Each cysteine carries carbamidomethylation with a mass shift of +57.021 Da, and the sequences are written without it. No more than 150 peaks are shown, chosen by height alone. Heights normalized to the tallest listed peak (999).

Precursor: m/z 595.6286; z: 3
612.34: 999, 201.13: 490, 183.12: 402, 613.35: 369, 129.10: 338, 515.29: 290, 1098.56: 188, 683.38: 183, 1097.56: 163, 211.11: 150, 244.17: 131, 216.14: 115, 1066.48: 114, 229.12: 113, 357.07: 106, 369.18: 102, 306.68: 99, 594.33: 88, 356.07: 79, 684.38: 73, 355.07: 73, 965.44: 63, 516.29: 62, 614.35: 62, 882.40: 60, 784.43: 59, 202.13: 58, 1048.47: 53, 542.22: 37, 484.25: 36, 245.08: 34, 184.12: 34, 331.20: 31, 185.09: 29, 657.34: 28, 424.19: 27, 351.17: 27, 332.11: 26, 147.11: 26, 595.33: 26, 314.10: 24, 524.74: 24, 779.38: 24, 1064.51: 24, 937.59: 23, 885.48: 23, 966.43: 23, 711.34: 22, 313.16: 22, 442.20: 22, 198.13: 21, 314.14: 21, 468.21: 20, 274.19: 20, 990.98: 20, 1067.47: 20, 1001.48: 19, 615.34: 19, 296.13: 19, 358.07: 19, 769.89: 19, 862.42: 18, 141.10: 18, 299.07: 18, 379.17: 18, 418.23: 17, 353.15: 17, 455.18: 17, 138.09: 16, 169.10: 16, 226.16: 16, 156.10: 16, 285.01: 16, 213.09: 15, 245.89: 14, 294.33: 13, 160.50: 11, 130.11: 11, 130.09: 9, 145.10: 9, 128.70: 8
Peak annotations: 147.11 is y1 +K; 244.17 is y2 +P; 331.20 is y3 +S; 515.29 is y5 +PS; 612.34 is y6 +P; 306.68 is y6(2+); 683.38 is y7 +A; 784.43 is y8 +T; 885.48 is y9 +T; 1097.56 is y11 +PD; 229.12 is b2 +EV; 129.10 is y1-H2O; 130.09 is y1-NH3; 226.16 is y2-H2O; 211.11 is b2-H2O; 455.18 is b4-H2O; 542.22 is b5-H2O; 882.40 is b8-H2O; 442.20 is b8-NH3(2+); 201.13 is a2; 141.10 is AP-CO internal; 169.10 is AP internal; 185.09 is PS internal; 198.13 is SK-H2O internal; 213.09 is PD internal; 216.14 is SK internal; 245.08 is ED internal; 296.13 is PDT-H2O internal; 314.10 is EDS-H2O internal; 314.14 is PDT internal; 332.11 is EDS internal; 369.18 is PPSS internal; 130.11 is y1-H2O 13C; 202.13 is a2 13C; 516.29 is y5 13C; 613.35 is y6 13C; 614.35 is y6 13C2; 684.38 is y7 13C; 1098.56 is y11 13C
Best match: EVEDSKPDTTAPPSSPK (0.99)
Mods: none
Calculated monoisotopic mass: 1783.8476 Da
Precursor error: +9.2 ppm
Bonds covered: 10 of 16
From protein: Calnexin (CANX, P27824)
Neutral mass: 1783.864 Da
Residues whose order the peaks leave open: E1-V2, E3-K6, P7-D8, P13-S14

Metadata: The sample was sourced from Homo sapiens. The fragmentation method was HCD.